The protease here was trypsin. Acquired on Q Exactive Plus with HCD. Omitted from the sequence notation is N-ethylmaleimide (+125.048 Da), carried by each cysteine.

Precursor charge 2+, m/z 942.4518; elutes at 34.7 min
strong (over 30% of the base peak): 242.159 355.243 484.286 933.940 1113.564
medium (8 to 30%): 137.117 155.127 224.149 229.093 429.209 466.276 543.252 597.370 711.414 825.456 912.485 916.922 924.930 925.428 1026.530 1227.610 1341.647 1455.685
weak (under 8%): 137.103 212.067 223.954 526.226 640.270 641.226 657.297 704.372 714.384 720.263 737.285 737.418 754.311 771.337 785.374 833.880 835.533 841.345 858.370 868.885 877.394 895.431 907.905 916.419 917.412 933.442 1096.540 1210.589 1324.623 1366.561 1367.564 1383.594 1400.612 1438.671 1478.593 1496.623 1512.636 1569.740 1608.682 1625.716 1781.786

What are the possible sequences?
LSNNNNNSNSNNIEISK[Label:13C(6)15N(2)] (confident, 99%)

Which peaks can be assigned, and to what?
137.12 (y1-18); 155.13 (y1); 224.15 (y2-18); 229.09 (internal NN); 242.16 (y2); 355.24 (y3); 429.21 (b4); 466.28 (y4-18); 484.29 (y4); 526.23 (b5-17); 543.25 (b5); 597.37 (y5); 640.27 (b6-17); 657.30 (b6); 711.41 (y6); 754.31 (b7-17); 771.34 (b7); 785.37 (y14^2); 825.46 (y7); 833.88 (y15-17^2); 841.35 (b8-17); 858.37 (b8); 877.39 (y16-17^2); 912.49 (y8); 933.44 (precursor-18^2); 933.94 (precursor-17^2); 1026.53 (y9); 1096.54 (y10-17); 1113.56 (y10); 1210.59 (y11-17); 1227.61 (y11); 1324.62 (y12-17); 1341.65 (y12); 1383.59 (b13-17); 1400.61 (b13); 1438.67 (y13-17); 1455.69 (y13); 1512.64 (b14-17); 1569.74 (y14); 1625.72 (b15-17)

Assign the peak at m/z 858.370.
m/z 858.370 = b8; the first 8 residues (LSNNNNNS), charge 1+.

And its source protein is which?
SD21996p (Tm1, Q8IG84), residues 614 to 630.

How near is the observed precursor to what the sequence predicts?
Calculated m/z 942.4503 implies an error of +1.6 ppm.